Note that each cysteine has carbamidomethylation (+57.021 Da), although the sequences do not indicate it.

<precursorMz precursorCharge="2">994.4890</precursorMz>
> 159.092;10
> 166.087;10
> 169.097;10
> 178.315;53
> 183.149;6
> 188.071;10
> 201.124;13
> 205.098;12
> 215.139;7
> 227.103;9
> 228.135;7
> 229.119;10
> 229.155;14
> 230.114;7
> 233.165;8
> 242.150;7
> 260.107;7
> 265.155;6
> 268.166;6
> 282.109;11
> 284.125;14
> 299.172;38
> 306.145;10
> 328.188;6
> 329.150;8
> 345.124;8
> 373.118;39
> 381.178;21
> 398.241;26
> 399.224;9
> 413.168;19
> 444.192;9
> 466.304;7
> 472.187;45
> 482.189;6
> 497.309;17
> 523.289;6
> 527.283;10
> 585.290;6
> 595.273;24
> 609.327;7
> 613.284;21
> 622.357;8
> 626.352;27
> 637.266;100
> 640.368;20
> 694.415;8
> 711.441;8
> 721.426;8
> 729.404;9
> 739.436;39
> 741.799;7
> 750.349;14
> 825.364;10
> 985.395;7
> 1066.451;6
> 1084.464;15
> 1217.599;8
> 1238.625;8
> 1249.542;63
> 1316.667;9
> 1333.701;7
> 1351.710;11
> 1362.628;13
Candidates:
* GLQVVELPADESLPDCVF | 99%
Intensity explained: 61%; Backbone bonds with an ion: 9 of 17; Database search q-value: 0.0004; Protein: N(G),N(G)-dimethylarginine dimethylaminohydrolase 1 (DDAH1, O94760); Measured neutral mass: 1986.963 Da; Order not fixed by the main ion series: G1-Q3, P8-S12, P14-C16
Ions assigned:
166.09 y1
169.10 internal PA
201.12 internal SL
228.14 internal QV
229.12 internal VE
242.15 internal LQ
260.11 internal CV
265.16 y2
284.13 internal PAD
299.17 b3
328.19 internal VVE
373.12 internal PDC
398.24 b4
413.17 internal PADE
472.19 internal PDCV
497.31 b5
609.33 b6-NH3
613.28 internal PADESL
626.35 b6
637.27 y5
711.44 a7
721.43 b7-H2O
739.44 b7
750.35 y6
1238.63 b12
1249.54 y11
1333.70 b13-H2O
1351.71 b13
1362.63 y12

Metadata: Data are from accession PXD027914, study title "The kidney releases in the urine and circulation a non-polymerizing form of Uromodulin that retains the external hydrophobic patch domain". Organism(s): Homo sapiens. Sample conditions: method: Orbitrap Fusion Lumos, chymotrypsin digest, EThcD. Peptides were produced with chymotrypsin as the protease. The experiment used HCD for fragmentation.